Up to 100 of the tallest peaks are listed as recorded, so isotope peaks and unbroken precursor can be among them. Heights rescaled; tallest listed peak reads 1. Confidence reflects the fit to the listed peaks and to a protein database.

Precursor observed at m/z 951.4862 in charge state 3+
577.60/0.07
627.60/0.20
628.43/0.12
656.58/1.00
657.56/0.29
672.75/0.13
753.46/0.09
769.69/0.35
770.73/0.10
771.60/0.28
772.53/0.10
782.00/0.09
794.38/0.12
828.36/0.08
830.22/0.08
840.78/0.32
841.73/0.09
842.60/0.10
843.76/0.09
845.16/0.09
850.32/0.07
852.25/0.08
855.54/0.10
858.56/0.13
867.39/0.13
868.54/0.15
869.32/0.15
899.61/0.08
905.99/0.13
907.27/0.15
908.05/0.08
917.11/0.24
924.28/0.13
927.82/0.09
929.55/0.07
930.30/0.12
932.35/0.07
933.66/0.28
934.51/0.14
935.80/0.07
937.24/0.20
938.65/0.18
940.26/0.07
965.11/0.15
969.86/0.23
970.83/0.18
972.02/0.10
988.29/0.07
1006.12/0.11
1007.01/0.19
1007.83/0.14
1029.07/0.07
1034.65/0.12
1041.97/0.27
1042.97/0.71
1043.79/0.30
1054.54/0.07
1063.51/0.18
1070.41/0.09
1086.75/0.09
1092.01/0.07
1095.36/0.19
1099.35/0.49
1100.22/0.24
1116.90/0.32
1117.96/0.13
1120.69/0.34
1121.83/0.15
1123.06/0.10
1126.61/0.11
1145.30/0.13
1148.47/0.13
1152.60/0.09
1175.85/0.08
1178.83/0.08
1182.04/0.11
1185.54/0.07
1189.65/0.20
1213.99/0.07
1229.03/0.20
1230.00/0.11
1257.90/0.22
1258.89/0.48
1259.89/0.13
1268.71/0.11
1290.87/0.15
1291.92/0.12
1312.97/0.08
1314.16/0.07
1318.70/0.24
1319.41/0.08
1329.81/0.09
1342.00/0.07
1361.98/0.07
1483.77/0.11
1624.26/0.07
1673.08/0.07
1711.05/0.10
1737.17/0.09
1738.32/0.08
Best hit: DAPIFQVADYGLAM[+15.9949]DLFEALPELVAK [high, 99%]
Mods: oxidation on M14
Calculated monoisotopic mass: 2851.4354 Da
Precursor error: +0.5 ppm
Intensity explained: 42%
Cleavages seen: 12 of 25
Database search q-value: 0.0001
Precursor neutral mass: 2851.437 Da
Annotation: y6 (656.58); y6 M+1 (657.56); y7 (769.69); y7 M+1 (770.73); b7 (771.60); b7 M+1 (772.53); y14^2 (782.00); y8 (840.78); y8 M+1 (841.73); b8 (842.60); y16^2 (867.39); b17-H2O^2 (933.66); y9 (969.86); y18^2 (1006.12); y19^2 (1041.97); b19^2 (1042.97); b20^2 (1099.35); y10 (1116.90); y10 M+1 (1117.96); b10 (1120.69); b10 M+1 (1121.83); y22^2 (1229.03); b23^2 (1268.71); b12 (1290.87); b12 M+1 (1291.92); b13 (1361.98)

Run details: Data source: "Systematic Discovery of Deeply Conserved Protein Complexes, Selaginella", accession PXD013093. Taxon: Selaginella moellendorffii. Sample conditions: run type: fraction series; material: green tissue; extract: native protein extract, size exclusion chromatography; fraction: SEC fraction 26. The digestion used trypsin. The instrument in this experiment was Orbitrap Fusion Lumos. Fragment masses are of low resolution, good to about 0.5 m/z.